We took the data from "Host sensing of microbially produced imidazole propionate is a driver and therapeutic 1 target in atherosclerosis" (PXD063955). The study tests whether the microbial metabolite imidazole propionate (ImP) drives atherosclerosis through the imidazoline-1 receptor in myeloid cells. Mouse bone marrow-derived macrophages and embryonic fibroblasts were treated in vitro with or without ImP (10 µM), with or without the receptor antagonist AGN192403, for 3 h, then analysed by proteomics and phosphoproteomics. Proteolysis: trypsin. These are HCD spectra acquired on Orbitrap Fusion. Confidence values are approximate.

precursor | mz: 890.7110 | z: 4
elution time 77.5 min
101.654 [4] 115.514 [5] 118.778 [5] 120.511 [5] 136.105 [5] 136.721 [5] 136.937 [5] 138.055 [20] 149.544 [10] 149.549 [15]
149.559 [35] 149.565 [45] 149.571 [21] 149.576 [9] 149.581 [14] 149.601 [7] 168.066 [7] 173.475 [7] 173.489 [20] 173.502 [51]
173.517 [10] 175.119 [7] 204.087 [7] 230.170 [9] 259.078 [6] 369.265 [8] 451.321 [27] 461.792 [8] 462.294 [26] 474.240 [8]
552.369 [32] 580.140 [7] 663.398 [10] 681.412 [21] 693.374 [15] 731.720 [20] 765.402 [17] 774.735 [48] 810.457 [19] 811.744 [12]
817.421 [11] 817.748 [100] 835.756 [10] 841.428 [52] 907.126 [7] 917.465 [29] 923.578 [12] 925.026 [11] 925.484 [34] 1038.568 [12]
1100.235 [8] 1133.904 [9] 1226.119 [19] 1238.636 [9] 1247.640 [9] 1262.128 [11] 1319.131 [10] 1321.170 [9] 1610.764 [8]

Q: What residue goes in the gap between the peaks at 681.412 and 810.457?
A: With a residue mass of 129.043, glutamate (E) matches the gap of 129.045.

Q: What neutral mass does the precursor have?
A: First m/z − 1.00728, then × 4: 3558.815 Da.

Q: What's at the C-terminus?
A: Lysine (K)

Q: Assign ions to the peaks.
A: b1(2+) 369.265; y1 451.321; b3(2+) 462.294; y2 552.369; y3-H2O 663.398; y3 681.412; b14(3+) 693.374; b15(3+) 731.720; b16(3+) 774.735; y4 810.457; b17(3+) 817.748; b18(3+) 841.428; b20(3+) 917.465; b3 923.578; b12(2+) 925.026; y5 925.484; y6 1038.568; b17(2+) 1226.119; y8 1238.636; y21(2+) 1319.131

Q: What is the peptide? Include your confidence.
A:
1. [TMTpro]-K[TMTpro]AN[Deamidated]GNARPETVTNDDEEALDEETK[TMTpro] (high, 98%)

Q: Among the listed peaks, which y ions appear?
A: y1, y2, y3, y4, y5, y6, y8 and y21.

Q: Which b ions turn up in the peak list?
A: b1, b3, b12, b14, b15, b16, b17, b18 and b20.

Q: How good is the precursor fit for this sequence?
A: Calculated m/z: 890.7100; error: +1.2 ppm.